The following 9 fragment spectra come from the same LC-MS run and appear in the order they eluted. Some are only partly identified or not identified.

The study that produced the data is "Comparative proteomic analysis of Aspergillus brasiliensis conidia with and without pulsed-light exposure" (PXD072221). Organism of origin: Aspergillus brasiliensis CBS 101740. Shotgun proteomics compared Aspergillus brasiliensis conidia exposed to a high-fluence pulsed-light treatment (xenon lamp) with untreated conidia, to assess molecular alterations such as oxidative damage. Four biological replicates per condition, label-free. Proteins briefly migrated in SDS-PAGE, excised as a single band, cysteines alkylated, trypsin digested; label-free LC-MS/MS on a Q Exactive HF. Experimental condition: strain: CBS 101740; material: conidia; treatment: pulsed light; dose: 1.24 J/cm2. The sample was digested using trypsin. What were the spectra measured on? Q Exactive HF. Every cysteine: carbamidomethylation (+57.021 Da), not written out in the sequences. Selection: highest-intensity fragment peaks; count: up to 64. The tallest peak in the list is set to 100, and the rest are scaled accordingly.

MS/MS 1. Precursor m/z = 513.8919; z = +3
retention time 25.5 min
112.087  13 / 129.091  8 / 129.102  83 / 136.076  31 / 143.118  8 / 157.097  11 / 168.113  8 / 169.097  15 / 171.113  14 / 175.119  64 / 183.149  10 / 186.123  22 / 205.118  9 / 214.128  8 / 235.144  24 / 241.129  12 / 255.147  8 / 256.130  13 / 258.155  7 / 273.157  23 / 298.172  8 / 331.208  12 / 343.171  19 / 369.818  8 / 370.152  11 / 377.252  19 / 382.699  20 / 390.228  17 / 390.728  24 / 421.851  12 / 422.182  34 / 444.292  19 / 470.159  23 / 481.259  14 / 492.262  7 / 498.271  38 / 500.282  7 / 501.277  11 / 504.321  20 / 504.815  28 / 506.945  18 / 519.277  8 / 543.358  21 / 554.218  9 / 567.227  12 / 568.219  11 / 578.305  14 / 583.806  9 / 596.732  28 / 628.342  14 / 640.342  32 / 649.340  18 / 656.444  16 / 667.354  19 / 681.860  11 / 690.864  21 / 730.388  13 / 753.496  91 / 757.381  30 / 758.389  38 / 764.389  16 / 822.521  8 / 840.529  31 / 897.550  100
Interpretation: GREEEREPVTVSV with an iron(III) ion in place of three protons (+52.911 Da) (unlocalised) (possible, 40%)
Precursor neutral mass: 1538.654 Da
Identified fragments: 205.118 (y2) | 730.388 (y7) | 214.128 (b2) | 343.171 (b3) | 470.159 (b7^2) | 568.219 (b9^2) | 112.087 (immonium R-NH3)

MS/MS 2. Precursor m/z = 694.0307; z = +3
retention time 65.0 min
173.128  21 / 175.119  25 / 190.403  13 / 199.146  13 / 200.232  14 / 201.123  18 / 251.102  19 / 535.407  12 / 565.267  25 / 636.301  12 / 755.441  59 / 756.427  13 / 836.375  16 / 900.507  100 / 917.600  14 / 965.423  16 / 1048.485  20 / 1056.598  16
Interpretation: HDQLAAEAETLPALTLTER at M+1 (probable, 90%)
Modifications: none
Calculated monoisotopic mass: 2078.0644 Da
Bonds covered: 6 of 18
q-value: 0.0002
Source protein: Sulfate adenylyltransferase (MET3, A0A1L9V2V9)
Species: Aspergillus brasiliensis
Precursor neutral mass: 2079.070 Da (M+1 peak)
Identified fragments: 175.119 (y1) | 900.507 (y8) | 565.267 (b5) | 636.301 (b6) | 836.375 (b8) | 965.423 (b9)

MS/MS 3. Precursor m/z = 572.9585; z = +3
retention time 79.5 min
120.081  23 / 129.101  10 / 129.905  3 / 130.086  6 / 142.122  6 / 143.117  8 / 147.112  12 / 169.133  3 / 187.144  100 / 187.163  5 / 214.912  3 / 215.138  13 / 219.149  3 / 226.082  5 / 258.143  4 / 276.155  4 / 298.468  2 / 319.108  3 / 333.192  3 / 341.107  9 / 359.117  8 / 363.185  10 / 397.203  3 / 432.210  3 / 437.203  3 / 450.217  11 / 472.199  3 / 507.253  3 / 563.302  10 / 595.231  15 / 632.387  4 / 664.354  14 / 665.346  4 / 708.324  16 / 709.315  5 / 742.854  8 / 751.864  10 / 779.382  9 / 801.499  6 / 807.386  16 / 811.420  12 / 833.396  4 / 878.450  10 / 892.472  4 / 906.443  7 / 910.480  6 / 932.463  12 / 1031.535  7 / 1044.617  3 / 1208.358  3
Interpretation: LSEMLSYVAGFLEEK at M+1 (probable, 85%)
Modifications: none
Calculated monoisotopic mass: 1714.8488 Da
Bonds covered: 5 of 14
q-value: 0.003
Source protein: Uncharacterized protein (ASPBRDRAFT_125710, A0A1L9UKC8)
Species: Aspergillus brasiliensis
Precursor neutral mass: 1715.854 Da (M+1 peak)
Identified fragments: 147.112 (y1) | 276.155 (y2) | 665.346 (y5) | 397.203 (y7^2) | 892.472 (y8) | 129.101 (y1-H2O) | 130.086 (y1-NH3) | 258.143 (y2-H2O) | 120.081 (immonium F)

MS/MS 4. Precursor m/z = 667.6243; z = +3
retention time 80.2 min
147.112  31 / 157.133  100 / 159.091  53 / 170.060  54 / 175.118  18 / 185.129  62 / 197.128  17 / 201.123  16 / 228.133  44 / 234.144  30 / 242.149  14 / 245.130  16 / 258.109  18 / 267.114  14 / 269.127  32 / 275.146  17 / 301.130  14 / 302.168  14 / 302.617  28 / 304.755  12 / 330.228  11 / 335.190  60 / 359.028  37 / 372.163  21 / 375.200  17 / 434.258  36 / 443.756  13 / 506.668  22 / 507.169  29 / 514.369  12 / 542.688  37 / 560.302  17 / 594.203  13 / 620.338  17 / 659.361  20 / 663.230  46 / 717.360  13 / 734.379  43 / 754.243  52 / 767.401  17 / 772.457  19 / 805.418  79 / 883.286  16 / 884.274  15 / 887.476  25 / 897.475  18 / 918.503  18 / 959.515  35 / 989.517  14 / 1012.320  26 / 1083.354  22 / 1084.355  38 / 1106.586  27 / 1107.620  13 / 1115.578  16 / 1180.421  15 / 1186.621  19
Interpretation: AIIQDCEEALANWVTSK with an iron(III) ion in place of three protons (+52.911 Da) (unlocalised) (probable, 90%)
Source protein: Sphingolipid long chain base-responsive protein PIL1 (ASPBRDRAFT_673367, A0A1L9UMG1)
Species: Aspergillus brasiliensis
Precursor neutral mass: 1999.851 Da
Identified fragments: 147.112 (y1) | 234.144 (y2) | 335.190 (y3) | 434.258 (y4) | 620.338 (y5) | 734.379 (y6) | 805.418 (y7) | 918.503 (y8) | 185.129 (b2) | 594.203 (b5) | 754.243 (b6) | 883.286 (b7) | 1012.320 (b8) | 1083.354 (b9) | 717.360 (y6-NH3) | 157.133 (a2) | 201.123 (int VT) | 242.149 (int IQ) | 301.130 (int NW) | 372.163 (int ANW) | 159.091 (immonium W)

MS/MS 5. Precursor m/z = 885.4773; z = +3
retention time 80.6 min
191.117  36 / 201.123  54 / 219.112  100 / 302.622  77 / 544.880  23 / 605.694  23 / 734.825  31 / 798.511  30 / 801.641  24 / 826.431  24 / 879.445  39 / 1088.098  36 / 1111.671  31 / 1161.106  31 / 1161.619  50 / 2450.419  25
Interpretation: FAIFDGN(+0.98)VTGEYVKLEAPTLIVQK at M+1 (possible, 60%)
Precursor neutral mass: 2653.410 Da (M+1 peak)
Identified fragments: 798.511 (y7) | 1111.671 (y10) | 1088.098 (y20^2) | 1161.619 (y21^2) | 219.112 (b2) | 191.117 (a2) | 201.123 (int VT)

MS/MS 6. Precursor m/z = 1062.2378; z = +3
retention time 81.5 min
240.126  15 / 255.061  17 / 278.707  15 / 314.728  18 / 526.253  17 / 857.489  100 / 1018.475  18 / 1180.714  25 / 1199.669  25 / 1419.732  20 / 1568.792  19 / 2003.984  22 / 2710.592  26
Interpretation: PLISTTEVNEDTRVLGYDPLLPPQFLQK at M+1 (possible, 60%)
Precursor neutral mass: 3183.692 Da (M+1 peak)
Identified fragments: 857.489 (y7) | 1180.714 (y10) | 2003.984 (b18)

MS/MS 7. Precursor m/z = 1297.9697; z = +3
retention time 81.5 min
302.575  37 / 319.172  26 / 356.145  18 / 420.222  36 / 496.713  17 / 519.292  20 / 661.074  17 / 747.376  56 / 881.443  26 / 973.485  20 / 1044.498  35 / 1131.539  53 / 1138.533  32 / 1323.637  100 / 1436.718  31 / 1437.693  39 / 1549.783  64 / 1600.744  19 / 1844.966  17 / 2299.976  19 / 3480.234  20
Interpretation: RYEIANPEASPEEIEQGVDNVLLGQEQSFQVTGSR at M+2 (probable, 90%)
Modifications: none
Calculated monoisotopic mass: 3888.8766 Da
Bonds covered: 12 of 34
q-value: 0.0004
Source protein: t-SNARE coiled-coil homology domain-containing protein (ASPBRDRAFT_418688, A0A1L9U4B8)
Species: Aspergillus brasiliensis
Precursor neutral mass: 3890.887 Da (M+2 peak)
Identified fragments: 319.172 (y3) | 420.222 (y4) | 519.292 (y5) | 881.443 (y8) | 1138.533 (y10) | 1323.637 (y12) | 1436.718 (y13) | 1549.783 (y14) | 747.376 (b6) | 973.485 (b8) | 1044.498 (b9) | 1131.539 (b10) | 356.145 (int PEE)

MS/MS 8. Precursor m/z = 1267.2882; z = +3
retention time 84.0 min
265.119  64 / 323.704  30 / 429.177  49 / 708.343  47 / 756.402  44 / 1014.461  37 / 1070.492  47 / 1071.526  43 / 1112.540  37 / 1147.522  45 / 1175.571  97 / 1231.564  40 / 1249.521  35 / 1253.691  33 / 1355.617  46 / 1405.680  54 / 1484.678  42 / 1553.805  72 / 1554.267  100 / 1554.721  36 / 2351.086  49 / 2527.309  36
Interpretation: TYANQDPVVGQFQPLLGIDAWEHAYYLQYQNR at M+2 (possible, 55%)
Precursor neutral mass: 3798.843 Da (M+2 peak)
Identified fragments: 708.343 (y5) | 1355.617 (y10) | 1484.678 (y11) | 1070.492 (y17^2) | 1175.571 (y19^2) | 1405.680 (y23^2) | 265.119 (b2)

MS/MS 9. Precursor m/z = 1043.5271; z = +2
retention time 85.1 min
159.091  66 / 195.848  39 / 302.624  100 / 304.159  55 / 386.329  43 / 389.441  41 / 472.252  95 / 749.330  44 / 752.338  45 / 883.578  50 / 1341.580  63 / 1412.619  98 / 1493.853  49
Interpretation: LLWFLAFQTSEASTADER at M+1 (possible, 60%)
Precursor neutral mass: 2085.040 Da (M+1 peak)
Identified fragments: 304.159 (y2) | 749.330 (y7) | 1341.580 (y12) | 1412.619 (y13) | 159.091 (immonium W)